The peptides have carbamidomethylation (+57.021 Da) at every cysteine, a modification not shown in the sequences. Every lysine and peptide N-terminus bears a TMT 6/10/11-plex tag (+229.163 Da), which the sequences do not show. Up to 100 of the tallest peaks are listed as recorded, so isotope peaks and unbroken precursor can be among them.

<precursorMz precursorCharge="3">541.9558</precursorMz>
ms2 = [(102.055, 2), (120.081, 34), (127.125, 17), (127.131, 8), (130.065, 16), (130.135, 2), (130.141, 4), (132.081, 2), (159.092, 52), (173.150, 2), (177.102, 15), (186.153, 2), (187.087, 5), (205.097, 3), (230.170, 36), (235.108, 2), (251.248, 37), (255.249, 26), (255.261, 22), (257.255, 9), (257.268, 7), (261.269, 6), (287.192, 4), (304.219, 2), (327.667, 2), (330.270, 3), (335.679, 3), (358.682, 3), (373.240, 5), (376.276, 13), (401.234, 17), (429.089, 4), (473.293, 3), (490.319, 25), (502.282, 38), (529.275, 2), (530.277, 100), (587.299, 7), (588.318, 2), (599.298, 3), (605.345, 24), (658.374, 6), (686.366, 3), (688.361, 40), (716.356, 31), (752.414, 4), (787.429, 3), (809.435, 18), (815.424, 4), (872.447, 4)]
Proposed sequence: GNEWVGFDNK
Reliability: confident, 99%
Modifications: only the fixed ones | Bonds covered: 9 of 9 | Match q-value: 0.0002 | Residues the ladder does not order: none
Fragment annotation:
mz,ion
102.055,imm(E)
120.081,imm(F)
127.125,reporter
127.131,reporter
130.135,reporter
130.141,reporter
159.092,imm(W)
177.102,internal-GF-CO
205.097,internal-GF
230.170,intact tag
287.192,b1
373.240,a2
376.276,y1
401.234,b2
473.293,y2-NH3
490.319,y2
502.282,a3
530.277,b3
588.318,y3-NH3
605.345,y3
688.361,a4
716.356,b4
752.414,y4
787.429,a5
809.435,y5
815.424,b5
872.447,b6

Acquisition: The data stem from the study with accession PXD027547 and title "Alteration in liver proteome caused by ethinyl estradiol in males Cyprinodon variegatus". Species: Cyprinodon variegatus. Experimental condition: run type: fraction series; material: liver; sex: male; TMT mix: 5 ethinyl estradiol 100 ng/L pools and 5 solvent control (DMSO) pools; time: 7 days exposure. Enzyme: trypsin. Which instrument? LTQ Orbitrap Elite.